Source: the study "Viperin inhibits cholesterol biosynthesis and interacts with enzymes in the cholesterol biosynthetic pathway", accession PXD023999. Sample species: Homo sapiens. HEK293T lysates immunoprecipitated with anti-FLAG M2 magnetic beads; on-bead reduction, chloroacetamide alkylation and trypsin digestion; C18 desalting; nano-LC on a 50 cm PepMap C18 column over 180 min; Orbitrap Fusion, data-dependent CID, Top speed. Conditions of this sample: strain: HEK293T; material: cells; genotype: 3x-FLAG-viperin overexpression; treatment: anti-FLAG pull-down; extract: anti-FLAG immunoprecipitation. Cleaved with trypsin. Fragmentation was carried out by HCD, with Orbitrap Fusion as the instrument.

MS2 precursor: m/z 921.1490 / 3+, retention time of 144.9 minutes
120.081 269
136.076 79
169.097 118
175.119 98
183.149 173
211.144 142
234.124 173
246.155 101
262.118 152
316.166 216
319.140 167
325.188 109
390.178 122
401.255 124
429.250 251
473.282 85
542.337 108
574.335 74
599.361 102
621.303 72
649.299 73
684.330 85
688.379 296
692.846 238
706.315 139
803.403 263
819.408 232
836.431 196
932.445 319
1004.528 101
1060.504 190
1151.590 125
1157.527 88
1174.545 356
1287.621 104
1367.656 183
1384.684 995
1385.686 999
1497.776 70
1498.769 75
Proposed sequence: NFGAYLGLPAFLLPLNQEDNTNLAR
Confidence: confident, 99%
Modifications: none
Matched intensity: 96%
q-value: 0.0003
Taxon: Homo sapiens
Cleavage: one end was not made by the enzyme
Labelled peaks: imm(F) at 120.081, imm(Y) at 136.076, internal PA at 169.097, y(1)+ at 175.119, internal LP-CO at 183.149, internal LP at 211.144, a(2)+ at 234.124, y(2)+ at 246.155, b(2)+ at 262.118, internal PAF at 316.166, b(3)+ at 319.140, internal PLN at 325.188, b(4)+ at 390.178, internal LPAF at 429.250, y(4)+ at 473.282, internal PAFLL at 542.337, y(5)+ at 574.335, b(6)-NH3+ at 649.299, y(12)-NH3++ at 684.330, y(6)+ at 688.379, y(12)++ at 692.846, b(7)-NH3+ at 706.315, y(7)+ at 803.403, b(8)-NH3+ at 819.408, b(8)+ at 836.431, y(8)+ at 932.445, b(10)+ at 1004.528, y(9)+ at 1060.504, b(11)+ at 1151.590, y(10)-NH3+ at 1157.527, y(10)+ at 1174.545, y(11)+ at 1287.621, y(12)-NH3+ at 1367.656, y(12)+ at 1384.684, y(12)+ iso1 at 1385.686, y(13)+ at 1497.776, y(13)+ iso1 at 1498.769